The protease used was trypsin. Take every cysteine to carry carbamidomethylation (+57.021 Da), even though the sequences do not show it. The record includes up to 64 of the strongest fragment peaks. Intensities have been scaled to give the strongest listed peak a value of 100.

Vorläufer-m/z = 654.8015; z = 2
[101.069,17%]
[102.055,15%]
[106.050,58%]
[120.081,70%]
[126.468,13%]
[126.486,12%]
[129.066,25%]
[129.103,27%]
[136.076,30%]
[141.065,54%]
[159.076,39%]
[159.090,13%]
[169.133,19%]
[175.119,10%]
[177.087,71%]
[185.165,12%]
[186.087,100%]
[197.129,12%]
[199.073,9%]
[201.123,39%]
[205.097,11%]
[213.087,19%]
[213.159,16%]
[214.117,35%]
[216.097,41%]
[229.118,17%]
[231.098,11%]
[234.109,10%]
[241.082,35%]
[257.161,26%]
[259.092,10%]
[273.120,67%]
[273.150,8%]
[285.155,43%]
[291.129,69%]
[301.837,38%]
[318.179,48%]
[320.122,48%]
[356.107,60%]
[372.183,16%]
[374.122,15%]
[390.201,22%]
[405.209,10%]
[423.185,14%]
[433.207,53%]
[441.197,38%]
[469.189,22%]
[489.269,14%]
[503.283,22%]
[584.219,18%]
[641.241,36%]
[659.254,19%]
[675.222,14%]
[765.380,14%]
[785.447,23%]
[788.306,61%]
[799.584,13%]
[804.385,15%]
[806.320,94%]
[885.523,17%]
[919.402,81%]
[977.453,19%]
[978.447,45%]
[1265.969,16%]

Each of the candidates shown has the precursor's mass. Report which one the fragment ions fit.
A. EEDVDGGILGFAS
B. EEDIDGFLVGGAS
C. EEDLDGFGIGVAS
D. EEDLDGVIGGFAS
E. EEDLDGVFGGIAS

B
Matched b and y fragment ions: 4 for A, 11 for B, 7 for C, 5 for D and 5 for E.

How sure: very strong
Peak annotations: {"101.07": "int. GA-CO", "102.06": "a1", "106.05": "y1", "120.08": "immonium F", "129.07": "int. GA", "159.08": "y2-H2O", "177.09": "y2", "185.17": "int. LV-CO", "186.09": "int. GGA", "201.12": "int. DI-CO", "205.10": "int. GF", "213.16": "int. LV", "214.12": "int. VGG", "216.10": "y3-H2O", "229.12": "int. DI", "231.10": "a2", "234.11": "y3", "241.08": "b2-H2O", "259.09": "b2", "273.12": "y4-H2O", "285.16": "int. VGGA", "291.13": "y4", "318.18": "int. GFL", "320.12": "int. DGF", "356.11": "b3-H2O", "372.18": "y5-H2O", "374.12": "b3", "390.20": "y5", "433.21": "int. IDGF", "469.19": "b4-H2O", "503.28": "y6", "584.22": "b5-H2O", "641.24": "b6-H2O", "659.25": "b6", "788.31": "b7-H2O", "804.39": "y9-H2O", "806.32": "b7", "919.40": "b8"}